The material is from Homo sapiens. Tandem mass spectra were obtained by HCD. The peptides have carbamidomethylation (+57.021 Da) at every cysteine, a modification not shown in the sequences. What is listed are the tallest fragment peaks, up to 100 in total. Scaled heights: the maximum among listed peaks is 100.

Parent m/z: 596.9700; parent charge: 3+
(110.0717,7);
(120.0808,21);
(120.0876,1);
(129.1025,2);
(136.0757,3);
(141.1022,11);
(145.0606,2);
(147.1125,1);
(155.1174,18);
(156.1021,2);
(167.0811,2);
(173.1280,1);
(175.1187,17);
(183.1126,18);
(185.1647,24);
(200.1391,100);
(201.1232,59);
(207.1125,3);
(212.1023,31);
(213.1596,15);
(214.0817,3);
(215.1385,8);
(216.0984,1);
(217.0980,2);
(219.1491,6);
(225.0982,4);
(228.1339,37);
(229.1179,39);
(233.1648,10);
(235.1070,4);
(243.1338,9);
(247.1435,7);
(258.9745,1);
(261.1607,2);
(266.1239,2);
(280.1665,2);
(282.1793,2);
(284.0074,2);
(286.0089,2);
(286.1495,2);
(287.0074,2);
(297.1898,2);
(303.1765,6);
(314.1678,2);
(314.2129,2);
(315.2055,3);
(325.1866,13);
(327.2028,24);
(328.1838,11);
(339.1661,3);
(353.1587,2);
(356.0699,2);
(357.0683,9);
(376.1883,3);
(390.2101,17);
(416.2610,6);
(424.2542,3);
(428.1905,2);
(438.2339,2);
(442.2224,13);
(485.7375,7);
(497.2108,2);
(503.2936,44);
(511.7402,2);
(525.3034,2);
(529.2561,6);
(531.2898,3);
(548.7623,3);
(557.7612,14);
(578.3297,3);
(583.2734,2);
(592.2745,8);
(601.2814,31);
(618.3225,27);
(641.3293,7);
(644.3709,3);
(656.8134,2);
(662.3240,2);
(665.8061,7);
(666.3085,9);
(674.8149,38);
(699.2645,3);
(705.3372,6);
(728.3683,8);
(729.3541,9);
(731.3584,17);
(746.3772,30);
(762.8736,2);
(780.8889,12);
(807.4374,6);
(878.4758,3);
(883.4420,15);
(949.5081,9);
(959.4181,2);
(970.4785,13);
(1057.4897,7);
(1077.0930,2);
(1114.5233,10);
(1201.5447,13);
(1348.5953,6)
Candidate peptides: {"NIVLFSGSSHQDLSQR with an M+1 precursor": "moderate", "N[Deamidated]IVLFSGSSHQDLSQR": "very low"}
A deamidated peptide is hard to tell from a heavier isotope of the unmodified one.
From protein: Ribose-phosphate pyrophosphokinase 2 (PRPS2, P11908)
Position in protein: 3-18
Organism: Homo sapiens
Precursor neutral mass: 1787.888 Da (M+1 peak)
Ions assigned (first sequence): imm H 110.0717; imm F 120.0808; int. SG 145.0606; int. LS-CO 173.1280; y1 175.1187; int. LS-H2O 183.1126; int. IV-CO 185.1647; a2 200.1391; int. LS 201.1232; int. FS-CO 207.1125; int. IV 213.1596; int. SQ 216.0984; int. FS-H2O 217.0980; int. SH 225.0982; b2 228.1339; int. DL 229.1179; int. LF-CO 233.1648; int. FS 235.1070; int. LF 261.1607; int. HQ 266.1239; y2-NH3 286.1495; y2 303.1765; b3 327.2028; int. SHQ 353.1587; y3 390.2101; y7²⁺ 442.2224; y8²⁺ 485.7375; y4 503.2936; y9²⁺ 529.2561; y10-H2O²⁺ 548.7623; y10²⁺ 557.7612; y11-H2O²⁺ 592.2745; y11²⁺ 601.2814; y5 618.3225; y12-H2O²⁺ 665.8061; y12-NH3²⁺ 666.3085; y12²⁺ 674.8149; y6-H2O 728.3683; y6-NH3 729.3541; y13²⁺ 731.3584; y6 746.3772; y14²⁺ 780.8889; y7 883.4420; y8 970.4785; y9 1057.4897; y10 1114.5233; y11 1201.5447